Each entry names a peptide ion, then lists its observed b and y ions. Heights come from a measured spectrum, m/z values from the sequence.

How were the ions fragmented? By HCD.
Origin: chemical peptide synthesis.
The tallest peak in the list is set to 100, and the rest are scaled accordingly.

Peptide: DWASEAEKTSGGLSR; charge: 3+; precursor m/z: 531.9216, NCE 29
175.119 | 1% (y1+)
262.151 | 1% (y2+)
302.114 | 24% (b2+)
373.151 | 3% (b3+)
403.230 | 3% (y8++)
489.278 | 7% (y5+)
503.270 | 12% (y10++)
567.791 | 7% (y11++)
576.310 | 12% (y6+)
611.307 | 46% (y12++)
646.826 | 100% (y13++)
677.358 | 18% (y7+)
805.453 | 7% (y8+)
934.495 | 4% (y9+)
1005.532 | 3% (y10+)

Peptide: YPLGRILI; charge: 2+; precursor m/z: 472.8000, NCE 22
132.102 | 3% (y1+)
245.186 | 2% (y2+)
261.123 | 12% (b2+)
342.742 | 3% (y6++)
350.711 | 1% (b6++)
374.207 | 3% (b3+)
391.268 | 100% (y7++)
407.253 | 12% (b7++)
571.393 | 13% (y5+)
684.477 | 26% (y6+)
700.414 | 2% (b6+)
781.529 | 11% (y7+)
813.498 | 3% (b7+)

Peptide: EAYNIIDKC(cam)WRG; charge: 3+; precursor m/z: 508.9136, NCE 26
201.087 | 4% (b2+)
232.140 | 3% (y2+)
289.629 | 1% (y4++)
353.676 | 15% (y5++)
411.190 | 39% (y6++)
418.220 | 11% (y3+)
467.732 | 94% (y7++)
524.274 | 69% (y8++)
578.250 | 24% (y4+)
581.295 | 100% (y9++)
662.827 | 81% (y10++)
698.346 | 15% (y11++)
706.345 | 10% (y5+)
821.372 | 19% (y6+)
934.456 | 14% (y7+)
1047.540 | 2% (y8+)

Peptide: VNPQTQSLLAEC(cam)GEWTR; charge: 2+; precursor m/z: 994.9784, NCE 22
175.119 | 2% (y1+)
214.119 | 3% (b2+)
276.167 | 2% (y2+)
439.230 | 2% (b4+)
462.246 | 4% (y3+)
540.278 | 2% (b5+)
648.310 | 4% (y5+)
668.336 | 3% (b6+)
808.341 | 8% (y6+)
868.452 | 4% (b8+)
888.423 | 100% (y15++)
937.383 | 11% (y7+)
945.444 | 3% (y16++)
981.536 | 6% (b9+)
1008.420 | 20% (y8+)
1052.573 | 3% (b10+)
1121.504 | 13% (y9+)
1181.616 | 2% (b11+)
1234.589 | 4% (y10+)
1321.620 | 10% (y11+)
1449.679 | 6% (y12+)
1550.727 | 7% (y13+)
1775.838 | 2% (y15+)

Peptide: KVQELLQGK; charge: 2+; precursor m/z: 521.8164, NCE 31
147.113 | 18% (y1+)
204.134 | 64% (y2+)
228.171 | 16% (b2+)
332.193 | 45% (y3+)
356.229 | 16% (b3+)
445.277 | 33% (y4+)
485.272 | 15% (b4+)
558.361 | 27% (y5+)
598.356 | 25% (b5+)
687.404 | 38% (y6+)
711.440 | 25% (b6+)
815.462 | 100% (y7+)
839.499 | 11% (b7+)
896.520 | 9% (b8+)
914.531 | 87% (y8+)

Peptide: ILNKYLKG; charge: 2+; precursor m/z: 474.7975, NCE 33
204.134 | 48% (y2+)
227.175 | 34% (b2+)
317.218 | 18% (y3+)
341.218 | 6% (b3+)
361.713 | 15% (y6++)
418.255 | 34% (y7++)
437.281 | 2% (b7++)
469.313 | 9% (b4+)
480.282 | 35% (y4+)
608.377 | 28% (y5+)
632.377 | 51% (b5+)
722.420 | 100% (y6+)
745.461 | 9% (b6+)
835.504 | 63% (y7+)

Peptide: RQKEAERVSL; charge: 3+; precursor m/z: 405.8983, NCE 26
132.102 | 20% (y1+)
219.134 | 16% (y2+)
271.656 | 52% (b4++)
285.167 | 24% (b2+)
307.174 | 16% (b5++)
413.262 | 48% (b3+)
449.746 | 24% (b7++)
474.303 | 16% (y4+)
499.281 | 12% (b8++)
542.305 | 8% (b4+)
542.797 | 48% (b9++)
603.346 | 44% (y5+)
674.383 | 100% (y6+)
803.426 | 24% (y7+)

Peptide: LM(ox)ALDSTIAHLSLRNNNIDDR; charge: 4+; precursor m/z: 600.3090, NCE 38
175.119 | 61% (y1+)
261.127 | 20% (b2+)
290.146 | 100% (y2+)
332.164 | 21% (b3+)
405.173 | 6% (y3+)
489.587 | 12% (y12+++)
518.257 | 2% (y4+)
565.289 | 6% (y9++)
608.805 | 33% (y10++)
613.654 | 2% (y16+++)
632.300 | 3% (y5+)
651.996 | 4% (y17+++)
665.347 | 46% (y11++)
689.691 | 2% (y18+++)
733.877 | 42% (y12++)
746.343 | 3% (y6+)
769.395 | 75% (y13++)
825.937 | 30% (y14++)
826.943 | 6% (b15++)
860.386 | 6% (y7+)
876.461 | 15% (y15++)
919.977 | 25% (y16++)
977.490 | 44% (y17++)
1034.032 | 8% (y18++)

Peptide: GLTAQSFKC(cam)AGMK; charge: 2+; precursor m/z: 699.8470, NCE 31
147.113 | 52% (y1+)
171.113 | 31% (b2+)
272.160 | 43% (b3+)
278.153 | 11% (y2+)
335.175 | 17% (y3+)
343.198 | 17% (b4+)
406.212 | 15% (y4+)
471.256 | 4% (b5+)
528.752 | 20% (y9++)
564.270 | 51% (y10++)
566.242 | 26% (y5+)
614.794 | 99% (y11++)
671.336 | 14% (y12++)
694.337 | 25% (y6+)
841.406 | 33% (y7+)
928.438 | 100% (y8+)
993.482 | 4% (b9+)
1056.496 | 57% (y9+)
1064.519 | 4% (b10+)
1121.541 | 13% (b11+)
1127.534 | 42% (y10+)
1228.581 | 21% (y11+)
1252.581 | 14% (b12+)